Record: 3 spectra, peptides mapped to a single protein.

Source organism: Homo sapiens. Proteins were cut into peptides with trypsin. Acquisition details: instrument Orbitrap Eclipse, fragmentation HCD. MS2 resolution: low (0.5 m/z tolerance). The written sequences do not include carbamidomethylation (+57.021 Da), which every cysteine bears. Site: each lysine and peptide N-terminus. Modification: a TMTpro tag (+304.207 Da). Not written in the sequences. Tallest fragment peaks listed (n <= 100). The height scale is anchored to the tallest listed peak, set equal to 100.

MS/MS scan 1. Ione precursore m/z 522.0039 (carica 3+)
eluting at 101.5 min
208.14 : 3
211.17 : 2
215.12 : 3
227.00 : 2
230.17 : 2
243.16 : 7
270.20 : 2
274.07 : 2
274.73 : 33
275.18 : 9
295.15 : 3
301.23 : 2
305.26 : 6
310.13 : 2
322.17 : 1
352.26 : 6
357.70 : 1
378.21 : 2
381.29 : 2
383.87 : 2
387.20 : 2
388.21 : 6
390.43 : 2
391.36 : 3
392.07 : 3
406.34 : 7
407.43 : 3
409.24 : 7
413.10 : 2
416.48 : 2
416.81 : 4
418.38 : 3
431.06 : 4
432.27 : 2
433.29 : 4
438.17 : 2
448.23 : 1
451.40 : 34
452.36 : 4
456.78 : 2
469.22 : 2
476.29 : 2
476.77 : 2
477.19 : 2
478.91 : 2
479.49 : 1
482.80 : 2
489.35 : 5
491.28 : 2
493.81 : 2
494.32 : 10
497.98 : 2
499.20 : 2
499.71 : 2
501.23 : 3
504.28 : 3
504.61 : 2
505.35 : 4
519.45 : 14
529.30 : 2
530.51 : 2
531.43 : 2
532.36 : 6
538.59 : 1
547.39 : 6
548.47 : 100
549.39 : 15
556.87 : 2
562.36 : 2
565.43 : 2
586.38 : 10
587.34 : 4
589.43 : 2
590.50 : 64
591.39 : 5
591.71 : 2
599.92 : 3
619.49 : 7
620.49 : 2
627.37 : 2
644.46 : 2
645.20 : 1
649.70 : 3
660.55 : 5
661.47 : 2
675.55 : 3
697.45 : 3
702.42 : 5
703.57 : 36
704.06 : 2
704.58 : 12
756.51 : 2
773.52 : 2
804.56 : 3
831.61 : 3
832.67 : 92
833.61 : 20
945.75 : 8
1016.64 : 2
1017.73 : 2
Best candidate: TLALELAPK (confidence 0.99)
Matched peaks:
274.73,y2²⁺
406.34,b1
416.81,b5²⁺
451.40,y1
452.36,y1 iso1
519.45,b2
548.47,y2
549.39,y2 iso1
590.50,b3
591.39,b3 iso1
619.49,y3
620.49,y3 iso1
703.57,b4
832.67,b5
833.61,b5 iso1
945.75,b6
1016.64,b7

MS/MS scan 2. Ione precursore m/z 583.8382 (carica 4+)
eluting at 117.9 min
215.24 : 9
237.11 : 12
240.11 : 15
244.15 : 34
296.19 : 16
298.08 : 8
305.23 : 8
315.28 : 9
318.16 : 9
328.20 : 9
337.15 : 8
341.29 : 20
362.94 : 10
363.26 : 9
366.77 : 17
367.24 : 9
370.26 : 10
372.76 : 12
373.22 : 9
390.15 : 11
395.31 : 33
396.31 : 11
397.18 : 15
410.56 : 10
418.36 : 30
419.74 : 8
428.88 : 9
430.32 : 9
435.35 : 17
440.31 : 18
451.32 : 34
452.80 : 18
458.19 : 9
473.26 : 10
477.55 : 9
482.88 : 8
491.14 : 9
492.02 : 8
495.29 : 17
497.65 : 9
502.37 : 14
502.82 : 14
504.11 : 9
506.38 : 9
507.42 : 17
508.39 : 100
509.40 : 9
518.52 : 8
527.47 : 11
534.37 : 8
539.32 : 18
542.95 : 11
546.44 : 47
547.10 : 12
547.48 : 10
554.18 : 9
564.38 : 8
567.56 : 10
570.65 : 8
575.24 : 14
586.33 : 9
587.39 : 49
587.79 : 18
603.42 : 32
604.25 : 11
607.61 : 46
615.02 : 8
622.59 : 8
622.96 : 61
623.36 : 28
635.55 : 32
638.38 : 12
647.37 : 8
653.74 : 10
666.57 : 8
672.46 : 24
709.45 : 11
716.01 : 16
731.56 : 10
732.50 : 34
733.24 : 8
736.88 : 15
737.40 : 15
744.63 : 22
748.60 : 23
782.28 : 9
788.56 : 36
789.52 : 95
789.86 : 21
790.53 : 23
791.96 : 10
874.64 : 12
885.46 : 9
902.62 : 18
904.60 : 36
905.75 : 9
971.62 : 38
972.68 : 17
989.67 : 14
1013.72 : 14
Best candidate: LQGEGLSVAGIVCHVGK (confidence 0.99)
Matched peaks:
418.36,b1
451.32,y1
508.39,y2
509.40,y2 iso1
546.44,b2
587.39,y8²⁺
603.42,b3
604.25,b3 iso1
607.61,y3
622.96,y9²⁺
672.46,y10²⁺
716.01,y11²⁺
732.50,b4
744.63,y4
789.52,b5
902.62,b6
904.60,y5
905.75,y5 iso1
971.62,b7-H2O
972.68,b7-H2O iso1
989.67,b7

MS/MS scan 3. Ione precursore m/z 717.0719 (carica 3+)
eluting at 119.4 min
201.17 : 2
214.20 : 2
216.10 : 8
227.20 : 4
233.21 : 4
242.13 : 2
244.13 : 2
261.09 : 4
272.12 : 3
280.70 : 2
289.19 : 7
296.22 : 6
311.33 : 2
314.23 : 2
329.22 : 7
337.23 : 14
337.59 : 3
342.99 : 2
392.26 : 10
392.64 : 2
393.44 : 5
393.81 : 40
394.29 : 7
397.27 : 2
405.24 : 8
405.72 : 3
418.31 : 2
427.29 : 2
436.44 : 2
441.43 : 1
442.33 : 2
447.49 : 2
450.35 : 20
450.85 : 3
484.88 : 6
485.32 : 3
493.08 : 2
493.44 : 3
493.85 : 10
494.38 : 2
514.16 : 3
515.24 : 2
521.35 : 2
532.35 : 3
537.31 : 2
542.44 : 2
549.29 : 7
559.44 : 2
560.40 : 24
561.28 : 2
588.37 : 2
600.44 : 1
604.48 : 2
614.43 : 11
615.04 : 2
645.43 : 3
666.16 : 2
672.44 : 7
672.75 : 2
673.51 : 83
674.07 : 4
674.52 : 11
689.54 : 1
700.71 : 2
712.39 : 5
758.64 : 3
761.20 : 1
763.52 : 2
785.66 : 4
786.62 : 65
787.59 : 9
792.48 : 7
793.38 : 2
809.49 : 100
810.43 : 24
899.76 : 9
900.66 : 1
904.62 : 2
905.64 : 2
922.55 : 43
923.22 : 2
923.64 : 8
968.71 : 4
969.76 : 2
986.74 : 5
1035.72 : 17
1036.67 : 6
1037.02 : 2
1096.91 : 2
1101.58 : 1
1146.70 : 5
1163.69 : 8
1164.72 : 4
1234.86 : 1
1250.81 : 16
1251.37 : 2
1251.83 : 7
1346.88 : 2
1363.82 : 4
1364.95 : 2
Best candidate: SPALLLSQLLPYMENR (confidence 0.99)
Matched peaks:
289.19,y2
337.23,b4²⁺
392.26,b1
393.81,b5²⁺
405.24,y6²⁺
418.31,y3
450.35,b6²⁺
493.85,b7²⁺
542.44,b3-H2O
549.29,y4
560.40,b3
561.28,b3 iso1
614.43,b9²⁺
673.51,b4
712.39,y5
758.64,a5
786.62,b5
787.59,b5 iso1
809.49,y6
810.43,y6 iso1
899.76,b6
900.66,b6 iso1
904.62,y7-H2O
922.55,y7
968.71,b7-H2O
969.76,b7-H2O iso1
986.74,b7
1035.72,y8
1036.67,y8 iso1
1146.70,y9-NH3
1163.69,y9
1164.72,y9 iso1
1250.81,y10
1363.82,y11
1364.95,y11 iso1

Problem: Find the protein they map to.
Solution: Dehydrogenase/reductase SDR family member 2, mitochondrial (DHRS2, Q13268).

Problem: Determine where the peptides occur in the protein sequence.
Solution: LQGEGLSVAGIVCHVGK (80-96), SPALLLSQLLPYMENR (148-163), TLALELAPK (198-206).

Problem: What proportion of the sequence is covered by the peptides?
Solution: 42 out of 280 residues (15%).